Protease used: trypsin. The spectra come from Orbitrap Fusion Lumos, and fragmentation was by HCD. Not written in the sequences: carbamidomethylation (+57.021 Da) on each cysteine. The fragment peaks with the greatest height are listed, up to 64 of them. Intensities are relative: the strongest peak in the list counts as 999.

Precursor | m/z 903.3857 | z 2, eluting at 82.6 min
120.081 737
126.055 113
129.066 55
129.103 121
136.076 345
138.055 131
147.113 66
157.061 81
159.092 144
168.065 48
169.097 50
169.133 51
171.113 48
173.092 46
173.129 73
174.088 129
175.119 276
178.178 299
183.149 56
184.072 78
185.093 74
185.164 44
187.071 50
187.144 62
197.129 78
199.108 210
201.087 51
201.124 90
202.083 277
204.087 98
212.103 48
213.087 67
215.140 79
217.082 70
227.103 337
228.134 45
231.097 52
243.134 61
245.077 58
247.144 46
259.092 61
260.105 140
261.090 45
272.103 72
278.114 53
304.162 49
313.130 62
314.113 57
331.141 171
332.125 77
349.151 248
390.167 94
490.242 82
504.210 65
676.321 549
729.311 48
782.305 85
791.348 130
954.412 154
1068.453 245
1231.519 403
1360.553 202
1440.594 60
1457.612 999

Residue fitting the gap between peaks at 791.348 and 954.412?
gap=163.064; residue=tyrosine (Y); residue mass=163.063

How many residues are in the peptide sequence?
13 amino acid residues.

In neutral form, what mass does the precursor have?
1804.757 Da, which is the difference m/z − 1.00728 multiplied by 2.

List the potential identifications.
1. NSFPEYNYDWWER	near certain, 99%

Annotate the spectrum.
immonium F at 120.08, immonium Y at 136.08, immonium W at 159.09, a2 at 174.09, y1 at 175.12, b2-H2O at 184.07, PE-CO internal at 199.11, b2 at 202.08, PE internal at 227.10, YN internal at 278.11, y2 at 304.16, b3-H2O at 331.14, b3-NH3 at 332.13, b3 at 349.15, PEY internal at 390.17, y3 at 490.24, PEYN internal at 504.21, y4 at 676.32, y10++ at 729.31, PEYNYD internal at 782.31, y5 at 791.35, y6 at 954.41, y7 at 1068.45, y8 at 1231.52, y9 at 1360.55, y10-NH3 at 1440.59, y10 at 1457.61

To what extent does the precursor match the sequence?
The error is +4.8 ppm, given a calculated m/z of 903.3814.